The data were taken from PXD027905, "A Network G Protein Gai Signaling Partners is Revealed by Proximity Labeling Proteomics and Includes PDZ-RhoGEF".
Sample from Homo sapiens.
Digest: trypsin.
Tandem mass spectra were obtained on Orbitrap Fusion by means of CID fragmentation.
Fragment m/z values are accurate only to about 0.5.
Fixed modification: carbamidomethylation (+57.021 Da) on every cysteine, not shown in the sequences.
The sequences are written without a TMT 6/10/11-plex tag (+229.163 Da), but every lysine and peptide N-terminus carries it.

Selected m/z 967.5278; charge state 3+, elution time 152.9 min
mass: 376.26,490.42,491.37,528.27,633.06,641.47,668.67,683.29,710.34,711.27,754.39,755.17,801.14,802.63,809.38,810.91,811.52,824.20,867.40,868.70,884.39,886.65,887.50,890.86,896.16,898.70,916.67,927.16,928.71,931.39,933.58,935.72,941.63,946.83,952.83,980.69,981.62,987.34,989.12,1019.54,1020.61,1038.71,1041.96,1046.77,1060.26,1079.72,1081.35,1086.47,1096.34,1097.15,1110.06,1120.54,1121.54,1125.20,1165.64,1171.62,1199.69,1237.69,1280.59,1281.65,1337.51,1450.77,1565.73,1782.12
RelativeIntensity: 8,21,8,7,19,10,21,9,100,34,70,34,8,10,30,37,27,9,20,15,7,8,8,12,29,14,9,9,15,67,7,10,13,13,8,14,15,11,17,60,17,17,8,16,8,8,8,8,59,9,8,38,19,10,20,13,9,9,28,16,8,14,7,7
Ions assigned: 710.34 y6, 754.39 b14 2+ or b6, 1019.54 y9, 1096.34 b20 2+, 1120.54 y10, 810.91 b15 2+, 711.27 y6 isotope, 809.38 y7, 1280.59 y11, 668.67 b12 2+, 1165.64 b10, 633.06 b11 2+, 1121.54 y10 isotope, 1020.61 y9 isotope, 1281.65 y11 isotope, 1046.77 b19 2+, 868.70 y16 2+, 980.69 b8, 1450.77 y13, 941.63 b17 2+, 890.86 b16 2+, 641.47 b5, 1565.73 y14, 528.27 b4
Proposed sequence: GAGLLLLLGQVADGLCTPLVGYEADR
Estimated confidence: secure, 99%
Also possible: none in contention
PTMs: only the fixed ones
Molecular formula: C126[13C]4H215N32[15N]O39S
Monoisotopic mass: 2899.5680 Da
Precursor mass error: -2.2 ppm
Matched intensity: 56%
Backbone bonds with an ion: 12 of 25
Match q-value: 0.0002
Protein match: Major facilitator superfamily domain-containing protein 12 (MFSD12, Q6NUT3)
Order not fixed by the main ion series: G1-L4, G9-Q10, G14-L15, P18-L19, G21-R26